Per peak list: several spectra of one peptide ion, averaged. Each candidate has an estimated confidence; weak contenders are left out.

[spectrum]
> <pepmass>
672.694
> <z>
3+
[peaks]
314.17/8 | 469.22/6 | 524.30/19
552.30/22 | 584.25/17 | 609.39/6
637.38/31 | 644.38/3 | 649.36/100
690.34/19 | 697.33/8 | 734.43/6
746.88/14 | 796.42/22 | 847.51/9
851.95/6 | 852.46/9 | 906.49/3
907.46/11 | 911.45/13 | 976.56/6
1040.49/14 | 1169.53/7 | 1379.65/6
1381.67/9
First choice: ALEPILPLEEDFPYTIR, probability 0.99
Mods: none
Elemental formula: C95H146N20O28
Share of listed intensity explained: 94%
Residues the ladder does not order: A1-E3, P4-I5, Y14-R17
Ions assigned: 552.30 y4, 649.36 y5, 796.42 y6, 911.45 y7, 1040.49 y8, 1169.53 y9, 1379.65 y11, 690.34 y11++, 746.88 y12++, 851.95 y14++, 314.17 b3, 524.30 b5, 637.38 b6, 734.43 b7, 847.51 b8, 976.56 b9, 907.46 y15-H2O++, 609.39 a6, 469.22 int. PLEE, 584.25 int. PLEED, 852.46 y14++ isotope

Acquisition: The specimen is from Zea mays. The experiment used CID for fragmentation.